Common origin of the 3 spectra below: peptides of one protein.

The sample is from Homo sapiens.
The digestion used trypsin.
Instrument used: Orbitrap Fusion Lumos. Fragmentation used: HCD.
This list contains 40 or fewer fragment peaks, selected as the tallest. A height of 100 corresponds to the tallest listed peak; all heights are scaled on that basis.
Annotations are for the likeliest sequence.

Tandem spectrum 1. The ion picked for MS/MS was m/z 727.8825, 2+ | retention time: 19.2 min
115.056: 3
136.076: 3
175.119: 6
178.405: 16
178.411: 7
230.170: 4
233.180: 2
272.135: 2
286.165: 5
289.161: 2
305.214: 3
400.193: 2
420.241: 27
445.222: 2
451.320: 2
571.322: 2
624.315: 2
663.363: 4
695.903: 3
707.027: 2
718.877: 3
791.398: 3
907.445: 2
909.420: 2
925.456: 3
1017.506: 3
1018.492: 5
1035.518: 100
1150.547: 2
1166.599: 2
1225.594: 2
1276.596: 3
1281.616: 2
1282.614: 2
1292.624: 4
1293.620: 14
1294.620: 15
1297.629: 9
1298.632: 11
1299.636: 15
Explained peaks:
y1 175.119
y2 289.161
y7 791.398
y9 1035.518
b1 420.241
b6 925.456
b8 1166.599
y2-NH3 272.135
y3-NH3 400.193
y9-H2O 1017.506
y9-NH3 1018.492
b6-H2O 907.445
precursor-H2O^2 718.877
whole tag 305.214
Peptide candidates: {"[TMTpro]-DPFSSSLQNR": "99%"}

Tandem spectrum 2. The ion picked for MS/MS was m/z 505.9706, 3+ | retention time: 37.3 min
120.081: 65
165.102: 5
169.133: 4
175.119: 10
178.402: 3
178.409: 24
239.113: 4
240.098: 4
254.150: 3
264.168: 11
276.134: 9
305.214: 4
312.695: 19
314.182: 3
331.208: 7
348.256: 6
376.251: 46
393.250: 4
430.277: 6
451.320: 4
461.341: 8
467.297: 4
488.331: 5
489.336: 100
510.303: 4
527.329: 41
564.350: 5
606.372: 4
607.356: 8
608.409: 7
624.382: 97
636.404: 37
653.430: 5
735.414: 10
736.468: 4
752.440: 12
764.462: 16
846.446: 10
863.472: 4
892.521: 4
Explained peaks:
y1 175.119
y3 331.208
y4 430.277
y5 527.329
y5^2 264.168
y6 624.382
y6^2 312.695
y7 752.440
b1 376.251
b2 489.336
b3 636.404
b4 764.462
b5 892.521
y3-NH3 314.182
y5-NH3 510.303
y6-NH3 607.356
y7-NH3 735.414
y8-NH3 863.472
a1 348.256
a2 461.341
a3 608.409
a4 736.468
internal PVG 254.150
internal FQ 276.134
Imm-F 120.081
whole tag 305.214
Peptide candidates: {"[TMTpro]-AIFQQPPVGVR": "99%"}

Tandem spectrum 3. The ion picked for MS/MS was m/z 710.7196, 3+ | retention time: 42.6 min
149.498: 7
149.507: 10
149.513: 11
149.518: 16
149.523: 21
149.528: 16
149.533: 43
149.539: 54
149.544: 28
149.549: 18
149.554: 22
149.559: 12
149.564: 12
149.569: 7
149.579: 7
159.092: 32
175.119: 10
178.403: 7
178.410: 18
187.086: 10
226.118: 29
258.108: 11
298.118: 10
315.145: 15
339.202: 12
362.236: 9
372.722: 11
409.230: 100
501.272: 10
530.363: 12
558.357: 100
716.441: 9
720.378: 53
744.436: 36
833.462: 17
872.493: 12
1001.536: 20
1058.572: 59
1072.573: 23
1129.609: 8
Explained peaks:
y1 175.119
y3 409.230
y6 720.378
y7 833.462
y9 1058.572
y10 1129.609
b1 362.236
b3 558.357
b4 744.436
b5 872.493
b6 1001.536
b7 1072.573
a3 530.363
a4 716.441
internal PQ 226.118
internal QE 258.108
internal WQ 315.145
internal PQL 339.202
Imm-W 159.092
Peptide candidates: {"[TMTpro]-GPVWQEAPQLPVDPHR": "99%"}

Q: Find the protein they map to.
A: ATP-dependent RNA helicase DHX30 (DHX30, Q7L2E3).

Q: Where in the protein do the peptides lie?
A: GPVWQEAPQLPVDPHR (425-440), AIFQQPPVGVR (715-725), DPFSSSLQNR (909-918).

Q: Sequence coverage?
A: Together they cover 37 out of 1194 residues (3%).